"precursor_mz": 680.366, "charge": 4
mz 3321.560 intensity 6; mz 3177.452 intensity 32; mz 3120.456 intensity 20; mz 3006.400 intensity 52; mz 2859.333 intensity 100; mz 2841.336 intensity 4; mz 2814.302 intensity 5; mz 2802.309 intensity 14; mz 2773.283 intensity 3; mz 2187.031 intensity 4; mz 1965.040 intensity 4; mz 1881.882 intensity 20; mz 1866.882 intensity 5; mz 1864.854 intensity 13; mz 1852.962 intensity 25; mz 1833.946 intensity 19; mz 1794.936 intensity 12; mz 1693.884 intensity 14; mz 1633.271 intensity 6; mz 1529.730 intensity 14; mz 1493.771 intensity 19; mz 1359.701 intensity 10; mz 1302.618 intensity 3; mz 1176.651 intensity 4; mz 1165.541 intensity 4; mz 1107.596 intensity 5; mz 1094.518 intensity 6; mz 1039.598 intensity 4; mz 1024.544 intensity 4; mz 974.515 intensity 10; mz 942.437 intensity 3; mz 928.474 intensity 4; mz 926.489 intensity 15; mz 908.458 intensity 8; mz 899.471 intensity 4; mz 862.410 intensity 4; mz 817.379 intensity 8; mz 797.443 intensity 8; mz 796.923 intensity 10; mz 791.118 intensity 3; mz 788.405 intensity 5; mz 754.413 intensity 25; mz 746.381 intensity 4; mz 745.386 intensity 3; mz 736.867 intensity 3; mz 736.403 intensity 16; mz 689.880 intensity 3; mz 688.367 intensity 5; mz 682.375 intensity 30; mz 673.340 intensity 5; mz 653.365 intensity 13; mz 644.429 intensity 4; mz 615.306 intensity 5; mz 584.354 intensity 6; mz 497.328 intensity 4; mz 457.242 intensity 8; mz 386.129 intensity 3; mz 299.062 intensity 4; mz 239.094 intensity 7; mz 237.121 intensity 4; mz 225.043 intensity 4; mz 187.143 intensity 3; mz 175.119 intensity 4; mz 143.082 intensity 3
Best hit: KAEAGPVTLGTTVDTTHLENVSPRPK
Estimated confidence: very strong
Modified residues: none; Theoretical neutral mass: 2717.4348 Da; Bonds covered: 14 of 25; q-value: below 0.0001; From protein: Actin filament-associated protein 1-like 2 (AFAP1L2, Q8N4X5); Order not fixed by the main ion series: K1-E3, A4-G5, P6-V7, L9-G10, E19-V21, P23-K26
Explained peaks:
b5 457.24
y4 497.33
y5 584.35
b7 653.37
y12++ 689.88
b8-H2O 736.40
b8 754.41
y14-NH3++ 788.41
y14++ 796.92
y23+++ 797.44
y8 926.49
y18-NH3++ 974.52
y19-H2O++ 1024.54
y9 1039.60
y10 1176.65
y13 1493.77
y15 1693.88
y16 1794.94
y17-H2O 1833.95
y18 1965.04

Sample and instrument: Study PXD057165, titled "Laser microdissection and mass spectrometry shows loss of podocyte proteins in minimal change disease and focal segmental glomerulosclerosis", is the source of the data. Organism: Homo sapiens. The sample: material: kidney glomeruli (laser-microdissected, FFPE biopsy); clinical group: membranous nephropathy. The digesting enzyme was trypsin. The spectra were recorded on Q Exactive.